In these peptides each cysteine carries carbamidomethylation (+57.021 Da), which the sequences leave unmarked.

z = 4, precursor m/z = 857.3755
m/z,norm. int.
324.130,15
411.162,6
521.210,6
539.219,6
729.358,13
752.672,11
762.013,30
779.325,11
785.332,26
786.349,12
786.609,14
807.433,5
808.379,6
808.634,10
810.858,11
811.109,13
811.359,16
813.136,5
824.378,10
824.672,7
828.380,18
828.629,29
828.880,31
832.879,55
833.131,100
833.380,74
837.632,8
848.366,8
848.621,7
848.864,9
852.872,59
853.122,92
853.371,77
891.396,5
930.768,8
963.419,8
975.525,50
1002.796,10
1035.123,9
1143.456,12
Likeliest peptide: EGHSQS[+79.9663]ESSVDGPNARESRPPS[+79.9663]PAFATIAER
Reliability: long shot, 20%
Close rivals: EGHSQSESSVDGPNARES[+79.9663]RPPS[+79.9663]PAFATIAER, long shot, 15%; EGHSQSES[+79.9663]SVDGPNARESRPPS[+79.9663]PAFATIAER, long shot, 10%; EGHSQSESS[+79.9663]VDGPNARESRPPS[+79.9663]PAFATIAER, long shot, 10%; something else, toss-up, 45%
Ions assigned for the first candidate: 807.433 is y7+; 975.525 is y9+; 963.419 is y26+++; 1035.123 is y28+++; 324.130 is b3+; 411.162 is b4+; 539.219 is b5+; 521.210 is b5-H2O+; 810.858 is b16-H3PO4++; 832.879 is precursor-H3PO4++++; 852.872 is precursor-H2O++++; 853.122 is precursor-NH3++++; 811.359 is b16-H3PO4++ M+1; 833.131 is precursor-H3PO4++++ M+1; 833.380 is precursor-H3PO4++++ M+2; 853.371 is precursor-NH3++++ M+1

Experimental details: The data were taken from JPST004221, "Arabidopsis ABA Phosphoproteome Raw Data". Derived from Arabidopsis thaliana. Recorded for this sample: strain: Col-0; genotype: wild type; material: root; treatment: abscisic acid (ABA); dose: 50 µM; time: 0 min; extract: phosphopeptide enrichment (HAMMOC). For digestion, trypsin was used. Spectra from Q Exactive, fragmentation method HCD.